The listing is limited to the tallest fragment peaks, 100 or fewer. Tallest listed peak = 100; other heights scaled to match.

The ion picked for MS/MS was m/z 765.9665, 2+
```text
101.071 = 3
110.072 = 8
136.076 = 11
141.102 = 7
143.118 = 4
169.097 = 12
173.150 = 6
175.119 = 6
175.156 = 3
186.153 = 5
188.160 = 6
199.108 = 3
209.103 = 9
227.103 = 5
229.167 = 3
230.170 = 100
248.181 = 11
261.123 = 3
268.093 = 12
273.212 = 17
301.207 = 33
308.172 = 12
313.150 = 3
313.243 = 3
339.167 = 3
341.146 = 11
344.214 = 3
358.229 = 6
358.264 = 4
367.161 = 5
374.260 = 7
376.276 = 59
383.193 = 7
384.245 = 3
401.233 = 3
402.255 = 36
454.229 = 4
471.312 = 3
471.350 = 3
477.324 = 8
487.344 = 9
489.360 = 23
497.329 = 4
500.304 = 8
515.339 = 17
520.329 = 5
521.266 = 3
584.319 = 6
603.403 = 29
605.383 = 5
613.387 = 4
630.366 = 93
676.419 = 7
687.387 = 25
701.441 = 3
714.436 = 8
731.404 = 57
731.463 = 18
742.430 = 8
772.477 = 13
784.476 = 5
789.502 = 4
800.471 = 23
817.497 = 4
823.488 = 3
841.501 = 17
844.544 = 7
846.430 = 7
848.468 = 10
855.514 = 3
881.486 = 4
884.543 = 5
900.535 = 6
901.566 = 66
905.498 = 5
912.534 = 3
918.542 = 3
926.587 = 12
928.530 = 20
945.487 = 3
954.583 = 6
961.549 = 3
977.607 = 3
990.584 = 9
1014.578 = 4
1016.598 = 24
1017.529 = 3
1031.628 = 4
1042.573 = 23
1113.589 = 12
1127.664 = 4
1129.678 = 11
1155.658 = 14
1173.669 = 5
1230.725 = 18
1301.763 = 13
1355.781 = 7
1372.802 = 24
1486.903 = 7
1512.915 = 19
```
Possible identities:
  [TMT6plex]-ATIDGLQNLK[TMT6plex]	99%
PTMs: a TMT 6/10/11-plex tag on the N-terminus and a TMT 6/10/11-plex tag on K10 | Error: +0.1 ppm | Intensity explained: 60% | Bonds covered: 9 of 9 | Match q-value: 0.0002 | Taxon: Staphylococcus aureus | Measured neutral mass: 1529.918 Da
Fragment annotation: 230.17 (intact tag), 630.37 (b4), 901.57 (y6), 376.28 (y1), 402.26 (b2), 301.21 (b1), 603.40 (y3), 687.39 (b5), 1016.60 (y7), 489.36 (y2), 800.47 (b6), 1042.57 (b8), 928.53 (b7), 731.46 (y4), 1230.73 (y9), 273.21 (a1), 515.34 (b3), 1155.66 (b9), 772.48 (a6), 1129.68 (y8), 487.34 (a3), 714.44 (y4-NH3), 844.54 (y5), 374.26 (a2), 900.54 (a7), 884.54 (y6-NH3), 358.26 (y1-H2O), 1014.58 (a8), 497.33 (b3-H2O), 1127.66 (a9), 471.35 (y2-H2O), 384.25 (b2-H2O), 101.07 (imm Q)

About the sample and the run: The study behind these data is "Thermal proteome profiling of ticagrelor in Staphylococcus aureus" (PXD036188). Sample: Staphylococcus aureus. The digestion used trypsin. Recorded on Q Exactive.